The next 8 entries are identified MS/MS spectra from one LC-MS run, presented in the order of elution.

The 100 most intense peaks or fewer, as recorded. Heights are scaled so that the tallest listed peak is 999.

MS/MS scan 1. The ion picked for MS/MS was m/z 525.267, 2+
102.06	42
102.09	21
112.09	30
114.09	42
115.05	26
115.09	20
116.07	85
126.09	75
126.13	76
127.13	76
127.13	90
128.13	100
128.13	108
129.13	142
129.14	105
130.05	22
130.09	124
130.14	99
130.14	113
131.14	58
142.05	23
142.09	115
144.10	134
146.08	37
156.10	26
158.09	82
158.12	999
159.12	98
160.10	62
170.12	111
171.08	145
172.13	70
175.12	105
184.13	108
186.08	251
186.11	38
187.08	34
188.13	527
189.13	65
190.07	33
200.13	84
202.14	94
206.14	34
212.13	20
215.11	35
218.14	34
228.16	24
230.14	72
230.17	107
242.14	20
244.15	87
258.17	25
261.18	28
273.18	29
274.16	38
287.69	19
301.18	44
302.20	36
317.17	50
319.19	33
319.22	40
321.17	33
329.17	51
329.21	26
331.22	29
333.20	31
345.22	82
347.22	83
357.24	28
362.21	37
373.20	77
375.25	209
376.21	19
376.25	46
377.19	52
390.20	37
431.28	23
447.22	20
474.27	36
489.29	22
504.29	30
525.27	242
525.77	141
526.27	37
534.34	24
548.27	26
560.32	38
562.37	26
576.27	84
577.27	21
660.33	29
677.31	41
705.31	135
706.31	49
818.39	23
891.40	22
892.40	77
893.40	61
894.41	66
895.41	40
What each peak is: {"175.12": "y1+", "345.22": "y3+", "474.27": "y4+", "660.33": "y6+", "390.20": "b1+", "447.22": "b2+", "576.27": "b3+", "705.31": "b4+", "818.39": "b5+", "158.09": "y1-NH3+", "215.11": "y2-NH3+", "362.21": "a1+", "548.27": "a3+", "677.31": "a4+", "525.27": "parent++", "102.06": "Imm-E", "112.09": "Imm-R-NH3", "230.17": "whole tag", "126.13": "reporter ion", "127.13": "reporter ion", "127.13": "reporter ion", "128.13": "reporter ion", "128.13": "reporter ion", "129.13": "reporter ion", "129.14": "reporter ion", "130.14": "reporter ion", "130.14": "reporter ion", "131.14": "reporter ion", "525.77": "parent++ isotope", "526.27": "parent++ 2nd isotope", "577.27": "b3+ isotope", "706.31": "b4+ isotope"}
Ranking:
* [TMT6plex]-C[Carbamidomethyl]GEELGR - very likely
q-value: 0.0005

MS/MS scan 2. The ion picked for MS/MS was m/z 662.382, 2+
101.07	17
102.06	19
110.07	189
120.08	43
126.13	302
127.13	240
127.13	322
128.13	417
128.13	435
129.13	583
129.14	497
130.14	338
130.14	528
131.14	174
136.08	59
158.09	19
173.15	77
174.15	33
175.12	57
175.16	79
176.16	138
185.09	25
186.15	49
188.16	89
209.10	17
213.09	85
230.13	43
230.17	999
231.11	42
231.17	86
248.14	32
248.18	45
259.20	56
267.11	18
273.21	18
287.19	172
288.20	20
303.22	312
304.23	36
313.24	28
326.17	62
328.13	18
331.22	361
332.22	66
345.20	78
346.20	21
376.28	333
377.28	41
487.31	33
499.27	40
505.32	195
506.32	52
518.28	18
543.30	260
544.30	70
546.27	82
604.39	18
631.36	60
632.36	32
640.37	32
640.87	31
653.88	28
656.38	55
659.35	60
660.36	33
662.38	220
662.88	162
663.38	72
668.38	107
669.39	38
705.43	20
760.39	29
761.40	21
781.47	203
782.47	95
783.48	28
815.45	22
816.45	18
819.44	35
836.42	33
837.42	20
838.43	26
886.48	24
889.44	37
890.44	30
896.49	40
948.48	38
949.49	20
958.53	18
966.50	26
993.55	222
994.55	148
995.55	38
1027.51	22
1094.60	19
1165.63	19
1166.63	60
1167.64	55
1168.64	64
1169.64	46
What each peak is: {"376.28": "y1+", "505.32": "y2+", "668.38": "y3+", "781.47": "y4+", "896.49": "y5+", "993.55": "y6+", "331.22": "b1+", "543.30": "b3+", "656.38": "b4+", "819.44": "b5+", "948.48": "b6+", "487.31": "y2-H2O+", "303.22": "a1+", "662.38": "parent++", "185.09": "int(PD-CO)", "213.09": "int(PD)", "326.17": "int(PDL)", "102.06": "Imm-E", "136.08": "Imm-Y", "230.17": "whole tag", "126.13": "reporter ion", "127.13": "reporter ion", "127.13": "reporter ion", "128.13": "reporter ion", "128.13": "reporter ion", "129.13": "reporter ion", "129.14": "reporter ion", "130.14": "reporter ion", "130.14": "reporter ion", "131.14": "reporter ion", "231.17": "whole tag isotope", "304.23": "a1+ isotope", "332.22": "b1+ isotope", "377.28": "y1+ isotope", "506.32": "y2+ isotope", "544.30": "b3+ isotope", "662.88": "parent++ isotope", "663.38": "parent++ 2nd isotope", "669.39": "y3+ isotope", "782.47": "y4+ isotope", "783.48": "y4+ 2nd isotope", "949.49": "b6+ isotope", "994.55": "y6+ isotope", "995.55": "y6+ 2nd isotope"}
Ranking:
* [TMT6plex]-TPDLYEK[TMT6plex] - near certain
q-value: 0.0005

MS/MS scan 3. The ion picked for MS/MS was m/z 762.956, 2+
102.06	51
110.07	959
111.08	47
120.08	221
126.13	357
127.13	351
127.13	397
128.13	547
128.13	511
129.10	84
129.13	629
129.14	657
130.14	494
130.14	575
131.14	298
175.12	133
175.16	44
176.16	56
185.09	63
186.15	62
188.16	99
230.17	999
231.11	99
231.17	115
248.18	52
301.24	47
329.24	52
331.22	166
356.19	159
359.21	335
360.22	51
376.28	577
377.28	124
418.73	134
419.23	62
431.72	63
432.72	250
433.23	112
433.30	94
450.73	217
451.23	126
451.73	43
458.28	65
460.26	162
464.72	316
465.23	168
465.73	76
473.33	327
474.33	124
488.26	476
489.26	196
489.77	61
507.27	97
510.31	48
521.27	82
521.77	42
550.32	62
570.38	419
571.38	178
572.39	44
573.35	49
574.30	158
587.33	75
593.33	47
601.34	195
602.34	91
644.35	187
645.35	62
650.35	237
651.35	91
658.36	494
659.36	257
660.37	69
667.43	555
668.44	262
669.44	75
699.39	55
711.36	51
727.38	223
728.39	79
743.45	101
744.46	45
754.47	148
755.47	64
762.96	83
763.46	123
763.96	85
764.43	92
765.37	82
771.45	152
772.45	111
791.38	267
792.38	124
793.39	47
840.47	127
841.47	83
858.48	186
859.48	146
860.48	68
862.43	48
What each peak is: {"376.28": "y1+", "473.33": "y2+", "570.38": "y3+", "667.43": "y4+", "754.47": "y5+", "359.21": "b1+", "488.26": "b2+", "601.34": "b3+", "658.36": "b4+", "771.45": "b5+", "858.48": "b6+", "840.47": "b6-H2O+", "331.22": "a1+", "460.26": "a2+", "573.35": "a3+", "743.45": "a5+", "762.96": "parent++", "102.06": "Imm-E", "230.17": "whole tag", "126.13": "reporter ion", "127.13": "reporter ion", "127.13": "reporter ion", "128.13": "reporter ion", "128.13": "reporter ion", "129.13": "reporter ion", "129.14": "reporter ion", "130.14": "reporter ion", "130.14": "reporter ion", "131.14": "reporter ion", "231.17": "whole tag isotope", "360.22": "b1+ isotope", "377.28": "y1+ isotope", "474.33": "y2+ isotope", "489.26": "b2+ isotope", "571.38": "y3+ isotope", "572.39": "y3+ 2nd isotope", "602.34": "b3+ isotope", "659.36": "b4+ isotope", "660.37": "b4+ 2nd isotope", "668.44": "y4+ isotope", "669.44": "y4+ 2nd isotope", "744.46": "a5+ isotope", "755.47": "y5+ isotope", "763.46": "parent++ isotope", "763.96": "parent++ 2nd isotope", "772.45": "b5+ isotope", "841.47": "b6-H2O+ isotope", "859.48": "b6+ isotope", "860.48": "b6+ 2nd isotope"}
Ranking:
* [TMT6plex]-EELGISPPPK[TMT6plex] - near certain
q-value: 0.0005

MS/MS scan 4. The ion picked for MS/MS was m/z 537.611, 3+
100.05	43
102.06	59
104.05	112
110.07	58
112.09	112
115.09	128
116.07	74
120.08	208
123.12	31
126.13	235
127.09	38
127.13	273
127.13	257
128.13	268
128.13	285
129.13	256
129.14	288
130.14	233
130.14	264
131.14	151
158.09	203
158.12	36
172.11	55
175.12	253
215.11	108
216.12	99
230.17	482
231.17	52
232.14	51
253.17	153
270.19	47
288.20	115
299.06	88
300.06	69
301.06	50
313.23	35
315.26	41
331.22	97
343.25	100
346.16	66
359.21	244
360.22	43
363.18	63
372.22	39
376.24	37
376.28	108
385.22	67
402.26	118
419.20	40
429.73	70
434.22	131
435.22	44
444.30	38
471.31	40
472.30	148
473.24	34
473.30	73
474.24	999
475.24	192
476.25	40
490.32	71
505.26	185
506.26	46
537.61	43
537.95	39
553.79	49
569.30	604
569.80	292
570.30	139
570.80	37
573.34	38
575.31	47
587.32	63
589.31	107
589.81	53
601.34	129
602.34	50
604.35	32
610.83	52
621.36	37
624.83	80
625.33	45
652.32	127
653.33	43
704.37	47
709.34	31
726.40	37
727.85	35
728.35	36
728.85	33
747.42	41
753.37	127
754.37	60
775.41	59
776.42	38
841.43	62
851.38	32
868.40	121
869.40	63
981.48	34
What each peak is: {"175.12": "y1+", "232.14": "y2+", "363.18": "y3+", "434.22": "y4+", "505.26": "y5+", "652.32": "y6+", "753.37": "y7+", "868.40": "y8+", "569.30": "y10++", "359.21": "b1+", "474.24": "b2+", "587.32": "b3+", "372.22": "b4++", "429.73": "b5++", "553.79": "b7++", "589.31": "b8++", "624.83": "b9++", "158.09": "y1-NH3+", "215.11": "y2-NH3+", "346.16": "y3-NH3+", "851.38": "y8-NH3+", "726.40": "b4-NH3+", "841.43": "b5-NH3+", "331.22": "a1+", "537.61": "parent+++", "270.19": "int(LR)", "385.22": "int(DLR)", "102.06": "Imm-E", "104.05": "Imm-M", "112.09": "Imm-R-NH3", "120.08": "Imm-F", "230.17": "whole tag", "126.13": "reporter ion", "127.13": "reporter ion", "127.13": "reporter ion", "128.13": "reporter ion", "128.13": "reporter ion", "129.13": "reporter ion", "129.14": "reporter ion", "130.14": "reporter ion", "130.14": "reporter ion", "131.14": "reporter ion", "231.17": "whole tag isotope", "360.22": "b1+ isotope", "435.22": "y4+ isotope", "475.24": "b2+ isotope", "476.25": "b2+ 2nd isotope", "506.26": "y5+ isotope", "537.95": "parent+++ isotope", "569.80": "y10++ isotope", "570.30": "y10++ 2nd isotope", "570.80": "y10++ 3rd isotope", "589.81": "b8++ isotope", "625.33": "b9++ isotope", "653.33": "y6+ isotope", "754.37": "y7+ isotope", "869.40": "y8+ isotope"}
Ranking:
* [TMT6plex]-EDLRDTFAAMGR - near certain
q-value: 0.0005

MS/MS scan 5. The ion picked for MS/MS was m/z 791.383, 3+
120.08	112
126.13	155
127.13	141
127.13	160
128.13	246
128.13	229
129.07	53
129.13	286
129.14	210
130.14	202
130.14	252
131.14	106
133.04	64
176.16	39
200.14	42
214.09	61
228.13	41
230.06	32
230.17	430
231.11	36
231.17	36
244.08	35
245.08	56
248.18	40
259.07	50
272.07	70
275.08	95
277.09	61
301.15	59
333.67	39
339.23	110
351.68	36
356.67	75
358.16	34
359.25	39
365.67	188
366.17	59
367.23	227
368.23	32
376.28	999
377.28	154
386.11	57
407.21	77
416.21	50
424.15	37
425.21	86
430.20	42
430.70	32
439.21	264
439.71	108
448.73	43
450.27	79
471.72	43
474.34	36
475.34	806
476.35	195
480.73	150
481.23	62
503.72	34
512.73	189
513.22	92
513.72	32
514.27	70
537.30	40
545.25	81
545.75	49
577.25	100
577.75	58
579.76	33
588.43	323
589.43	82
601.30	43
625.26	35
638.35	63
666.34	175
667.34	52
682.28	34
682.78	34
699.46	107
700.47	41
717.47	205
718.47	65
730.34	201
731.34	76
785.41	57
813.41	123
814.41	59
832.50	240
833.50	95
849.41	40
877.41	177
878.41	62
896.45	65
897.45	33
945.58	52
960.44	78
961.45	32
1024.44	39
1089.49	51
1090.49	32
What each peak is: {"376.28": "y1+", "475.34": "y2+", "588.43": "y3+", "717.47": "y4+", "832.50": "y5+", "945.58": "y6+", "367.23": "b1+", "514.27": "b2+", "601.30": "b3+", "301.15": "b3++", "730.34": "b4+", "365.67": "b4++", "877.41": "b5+", "439.21": "b5++", "1024.44": "b6+", "512.73": "b6++", "577.25": "b7++", "359.25": "y1-NH3+", "699.46": "y4-H2O+", "666.34": "y9-NH3++", "450.27": "b2-CH4SO+", "537.30": "b3-CH4SO+", "356.67": "b4-H2O++", "813.41": "b5-CH4SO+", "430.20": "b5-H2O++", "960.44": "b6-CH4SO+", "503.72": "b6-H2O++", "1089.49": "b7-CH4SO+", "339.23": "a1+", "849.41": "a5+", "200.14": "int(NL-CO)", "228.13": "int(NL)", "245.08": "int(DE)", "259.07": "int(M[Oxidation]E-H2O)", "275.08": "int(C[Carbamidomethyl]N)", "277.09": "int(M[Oxidation]E)", "358.16": "int(LDE)", "424.15": "int(EFM[Oxidation])", "120.08": "Imm-F", "133.04": "Imm-C(cam)", "230.17": "whole tag", "126.13": "reporter ion", "127.13": "reporter ion", "127.13": "reporter ion", "128.13": "reporter ion", "128.13": "reporter ion", "129.13": "reporter ion", "129.14": "reporter ion", "130.14": "reporter ion", "130.14": "reporter ion", "131.14": "reporter ion", "231.17": "whole tag isotope", "366.17": "b4++ isotope", "368.23": "b1+ isotope", "377.28": "y1+ isotope", "430.70": "b5-H2O++ isotope", "439.71": "b5++ isotope", "476.35": "y2+ isotope", "513.22": "b6++ isotope", "513.72": "b6++ 2nd isotope", "577.75": "b7++ isotope", "589.43": "y3+ isotope", "700.47": "y4-H2O+ isotope", "718.47": "y4+ isotope", "731.34": "b4+ isotope", "814.41": "b5-CH4SO+ isotope", "833.50": "y5+ isotope", "878.41": "b5+ isotope", "961.45": "b6-CH4SO+ isotope", "1090.49": "b7-CH4SO+ isotope"}
Ranking:
* [TMT6plex]-HM[Oxidation]SEFM[Oxidation]EC[Carbamidomethyl]NLDELVK[TMT6plex] - near certain
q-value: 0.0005

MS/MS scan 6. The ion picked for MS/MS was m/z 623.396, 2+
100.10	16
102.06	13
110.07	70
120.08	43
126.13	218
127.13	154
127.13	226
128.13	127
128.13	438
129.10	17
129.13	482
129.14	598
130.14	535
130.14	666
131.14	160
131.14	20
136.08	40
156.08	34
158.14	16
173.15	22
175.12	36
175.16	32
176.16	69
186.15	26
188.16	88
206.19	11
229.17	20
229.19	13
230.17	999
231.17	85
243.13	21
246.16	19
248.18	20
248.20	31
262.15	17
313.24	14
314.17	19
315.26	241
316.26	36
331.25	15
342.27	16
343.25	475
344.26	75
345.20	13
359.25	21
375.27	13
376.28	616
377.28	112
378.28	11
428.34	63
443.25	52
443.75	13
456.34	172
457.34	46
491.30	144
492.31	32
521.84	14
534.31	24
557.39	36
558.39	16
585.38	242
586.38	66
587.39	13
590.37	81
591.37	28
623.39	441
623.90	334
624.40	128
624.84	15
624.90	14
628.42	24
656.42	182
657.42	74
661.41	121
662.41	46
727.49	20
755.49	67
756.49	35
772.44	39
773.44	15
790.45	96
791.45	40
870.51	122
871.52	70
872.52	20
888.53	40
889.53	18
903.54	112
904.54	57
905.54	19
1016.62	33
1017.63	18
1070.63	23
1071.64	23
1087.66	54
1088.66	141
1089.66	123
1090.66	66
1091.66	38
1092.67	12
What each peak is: {"376.28": "y1+", "491.30": "y2+", "590.37": "y3+", "661.41": "y4+", "790.45": "y5+", "903.54": "y6+", "343.25": "b1+", "456.34": "b2+", "585.38": "b3+", "656.42": "b4+", "755.49": "b5+", "870.51": "b6+", "359.25": "y1-NH3+", "772.44": "y5-H2O+", "315.26": "a1+", "428.34": "a2+", "557.39": "a3+", "628.42": "a4+", "727.49": "a5+", "623.39": "parent++", "243.13": "int(IE)", "314.17": "int(IEA)", "102.06": "Imm-E", "230.17": "whole tag", "126.13": "reporter ion", "127.13": "reporter ion", "127.13": "reporter ion", "128.13": "reporter ion", "128.13": "reporter ion", "129.13": "reporter ion", "129.14": "reporter ion", "130.14": "reporter ion", "130.14": "reporter ion", "131.14": "reporter ion", "131.14": "reporter ion", "231.17": "whole tag isotope", "316.26": "a1+ isotope", "344.26": "b1+ isotope", "377.28": "y1+ isotope", "378.28": "y1+ 2nd isotope", "457.34": "b2+ isotope", "492.31": "y2+ isotope", "558.39": "a3+ isotope", "586.38": "b3+ isotope", "587.39": "b3+ 2nd isotope", "591.37": "y3+ isotope", "623.90": "parent++ isotope", "624.40": "parent++ 2nd isotope", "624.90": "parent++ 3rd isotope", "657.42": "b4+ isotope", "662.41": "y4+ isotope", "756.49": "b5+ isotope", "773.44": "y5-H2O+ isotope", "791.45": "y5+ isotope", "871.52": "b6+ isotope", "872.52": "b6+ 2nd isotope", "904.54": "y6+ isotope", "905.54": "y6+ 2nd isotope"}
Ranking:
* [TMT6plex]-LIEAVDK[TMT6plex] - near certain
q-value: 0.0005

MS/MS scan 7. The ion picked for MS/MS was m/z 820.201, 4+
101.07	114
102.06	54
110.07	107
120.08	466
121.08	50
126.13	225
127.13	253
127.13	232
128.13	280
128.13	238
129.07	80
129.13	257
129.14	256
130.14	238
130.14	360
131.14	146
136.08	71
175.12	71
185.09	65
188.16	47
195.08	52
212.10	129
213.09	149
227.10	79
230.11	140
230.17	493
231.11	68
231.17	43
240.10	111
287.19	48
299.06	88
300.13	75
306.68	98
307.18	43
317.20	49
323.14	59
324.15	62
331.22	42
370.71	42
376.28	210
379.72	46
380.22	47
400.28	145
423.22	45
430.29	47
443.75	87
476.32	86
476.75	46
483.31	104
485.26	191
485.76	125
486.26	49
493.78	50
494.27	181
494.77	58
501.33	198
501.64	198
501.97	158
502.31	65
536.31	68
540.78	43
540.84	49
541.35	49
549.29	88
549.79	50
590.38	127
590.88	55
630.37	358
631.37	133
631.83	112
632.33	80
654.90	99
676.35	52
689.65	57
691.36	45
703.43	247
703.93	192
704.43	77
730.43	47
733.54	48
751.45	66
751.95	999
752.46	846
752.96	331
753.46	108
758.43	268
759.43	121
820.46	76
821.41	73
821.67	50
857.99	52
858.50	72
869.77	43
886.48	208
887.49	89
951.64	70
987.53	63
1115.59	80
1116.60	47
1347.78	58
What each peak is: {"376.28": "y1+", "733.54": "y2+", "951.64": "y4+", "476.32": "y4++", "540.84": "y5++", "590.38": "y6++", "654.90": "y7++", "703.43": "y8++", "751.95": "y9++", "501.64": "y9+++", "857.99": "y11++", "287.19": "b1+", "400.28": "b2+", "501.33": "b3+", "630.37": "b4+", "758.43": "b5+", "886.48": "b6+", "987.53": "b7+", "1115.59": "b8+", "483.31": "b3-H2O+", "730.43": "a5+", "185.09": "int(PD-CO)", "212.10": "int(QT-H2O)", "213.09": "int(PD)", "227.10": "int(PE)", "230.11": "int(QT)", "324.15": "int(PPE)", "423.22": "int(LPDP)", "101.07": "Imm-Q", "102.06": "Imm-E", "120.08": "Imm-F", "230.17": "whole tag", "126.13": "reporter ion", "127.13": "reporter ion", "127.13": "reporter ion", "128.13": "reporter ion", "128.13": "reporter ion", "129.13": "reporter ion", "129.14": "reporter ion", "130.14": "reporter ion", "130.14": "reporter ion", "131.14": "reporter ion", "121.08": "Imm-F isotope", "231.17": "whole tag isotope", "501.97": "y9+++ isotope", "502.31": "y9+++ 2nd isotope", "541.35": "y5++ isotope", "590.88": "y6++ isotope", "631.37": "b4+ isotope", "703.93": "y8++ isotope", "704.43": "y8++ 2nd isotope", "752.46": "y9++ isotope", "752.96": "y9++ 2nd isotope", "753.46": "y9++ 3rd isotope", "759.43": "b5+ isotope", "858.50": "y11++ isotope", "887.49": "b6+ isotope", "1116.60": "b8+ isotope"}
Ranking:
* [TMT6plex]-GLTEQQTQFTSLPDPPEVEFAK[TMT6plex]K[TMT6plex] - near certain
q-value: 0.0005

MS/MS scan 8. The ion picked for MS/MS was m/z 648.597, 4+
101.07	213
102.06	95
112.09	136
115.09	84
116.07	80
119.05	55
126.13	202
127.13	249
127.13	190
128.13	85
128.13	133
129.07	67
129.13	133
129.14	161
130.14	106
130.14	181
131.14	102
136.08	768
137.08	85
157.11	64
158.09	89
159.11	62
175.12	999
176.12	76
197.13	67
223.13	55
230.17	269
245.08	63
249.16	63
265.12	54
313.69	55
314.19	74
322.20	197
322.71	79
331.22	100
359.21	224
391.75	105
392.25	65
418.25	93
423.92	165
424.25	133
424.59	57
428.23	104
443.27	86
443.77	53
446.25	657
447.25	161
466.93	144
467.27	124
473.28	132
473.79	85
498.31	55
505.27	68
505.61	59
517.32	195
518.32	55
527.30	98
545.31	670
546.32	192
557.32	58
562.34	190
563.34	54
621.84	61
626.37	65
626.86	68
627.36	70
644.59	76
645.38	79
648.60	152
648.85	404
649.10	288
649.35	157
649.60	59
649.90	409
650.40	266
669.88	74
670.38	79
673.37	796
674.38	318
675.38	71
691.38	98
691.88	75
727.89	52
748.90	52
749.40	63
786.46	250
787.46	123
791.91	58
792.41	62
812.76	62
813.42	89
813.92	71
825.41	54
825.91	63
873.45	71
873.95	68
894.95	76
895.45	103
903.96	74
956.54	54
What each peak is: {"175.12": "y1+", "331.22": "y2+", "322.20": "y5++", "443.27": "y7++", "423.92": "y10+++", "466.93": "y11+++", "505.27": "y12+++", "359.21": "b1+", "446.25": "b2+", "545.31": "b3+", "673.37": "b4+", "786.46": "b5+", "157.11": "y1-H2O+", "158.09": "y1-NH3+", "314.19": "y2-NH3+", "498.31": "y4-NH3+", "626.37": "y5-NH3+", "313.69": "y5-NH3++", "626.86": "y10-NH3++", "691.38": "y11-NH3++", "748.90": "y12-NH3++", "813.42": "y13-NH3++", "894.95": "y14-NH3++", "428.23": "b2-H2O+", "527.30": "b3-H2O+", "418.25": "a2+", "517.32": "a3+", "645.38": "a4+", "648.60": "parent++++", "245.08": "int(ED)", "101.07": "Imm-Q", "102.06": "Imm-E", "112.09": "Imm-R-NH3", "136.08": "Imm-Y", "230.17": "whole tag", "126.13": "reporter ion", "127.13": "reporter ion", "127.13": "reporter ion", "128.13": "reporter ion", "128.13": "reporter ion", "129.13": "reporter ion", "129.14": "reporter ion", "130.14": "reporter ion", "130.14": "reporter ion", "131.14": "reporter ion", "137.08": "Imm-Y isotope", "176.12": "y1+ isotope", "322.71": "y5++ isotope", "424.25": "y10+++ isotope", "424.59": "y10+++ 2nd isotope", "443.77": "y7++ isotope", "447.25": "b2+ isotope", "467.27": "y11+++ isotope", "505.61": "y12+++ isotope", "518.32": "a3+ isotope", "546.32": "b3+ isotope", "627.36": "y10-NH3++ isotope", "648.85": "parent++++ isotope", "649.10": "parent++++ 2nd isotope", "649.35": "parent++++ 3rd isotope", "674.38": "b4+ isotope", "675.38": "b4+ 2nd isotope", "691.88": "y11-NH3++ isotope", "749.40": "y12-NH3++ isotope", "787.46": "b5+ isotope", "813.92": "y13-NH3++ isotope", "895.45": "y14-NH3++ isotope"}
Ranking:
* [TMT6plex]-ESVQLYEDEVRELEQALRR - near certain
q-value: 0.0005

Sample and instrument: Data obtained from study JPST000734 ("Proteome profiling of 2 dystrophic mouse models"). Species: Mus musculus. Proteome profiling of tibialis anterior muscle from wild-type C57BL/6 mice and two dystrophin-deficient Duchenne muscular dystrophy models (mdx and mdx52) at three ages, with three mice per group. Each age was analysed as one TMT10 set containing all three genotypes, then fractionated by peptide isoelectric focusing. Sample details: strain: C57BL/6 background; material: tibialis anterior muscle; health: mixed: healthy and Duchenne muscular dystrophy models; multiplexed genotypes: wild type, mdx, mdx52 (3 mice each); fraction: IEF fraction 45. Cleaved with trypsin. The spectra come from Q Exactive, and fragmentation was by HCD.